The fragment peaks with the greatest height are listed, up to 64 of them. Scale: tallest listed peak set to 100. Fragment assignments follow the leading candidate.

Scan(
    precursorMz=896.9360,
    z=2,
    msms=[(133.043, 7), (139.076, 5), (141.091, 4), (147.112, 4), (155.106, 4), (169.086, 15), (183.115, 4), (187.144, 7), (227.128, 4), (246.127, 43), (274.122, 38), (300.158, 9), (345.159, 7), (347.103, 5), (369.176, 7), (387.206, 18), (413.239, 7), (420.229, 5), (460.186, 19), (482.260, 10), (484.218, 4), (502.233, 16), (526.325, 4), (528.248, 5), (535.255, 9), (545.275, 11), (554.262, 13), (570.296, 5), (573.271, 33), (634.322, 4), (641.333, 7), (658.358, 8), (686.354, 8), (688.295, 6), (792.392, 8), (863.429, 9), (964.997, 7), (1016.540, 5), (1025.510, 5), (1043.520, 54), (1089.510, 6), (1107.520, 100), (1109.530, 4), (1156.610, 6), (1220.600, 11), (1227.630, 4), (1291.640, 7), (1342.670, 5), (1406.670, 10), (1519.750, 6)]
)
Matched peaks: 133.043: a1, 147.112: y1, 246.127: a2, 274.122: b2, 300.158: internal LDA, 387.206: b3, 413.239: internal LLDA, 420.229: y3, 484.218: b4-H2O, 502.233: b4, 535.255: y4, 545.275: a5, 554.262: y10²⁺, 573.271: b5, 634.322: y5, 658.358: a6, 686.354: b6, 792.392: y7, 863.429: y8, 1043.520: y10-CH4SO, 1089.510: y10-H2O, 1107.520: y10, 1156.610: y11-CH4SO, 1220.600: y11, 1291.640: y12, 1342.670: y13-CH4SO, 1406.670: y13, 1519.750: y14
Plausible peptides:
#1 C[+57.0215]LLDALPM[+15.9949]AGTVDC[+57.0215]LK (prob. 99%)
PTMs: carbamidomethylation on C1, oxidation on M8 and carbamidomethylation on C14
Monoisotopic mass: 1791.8569 Da
Error: +0.3 ppm
Cleavages seen: 11 of 15
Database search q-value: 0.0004

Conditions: This sample is of Xenopus laevis origin. Proteins were subjected to digestion with trypsin. The instrument was Q Exactive.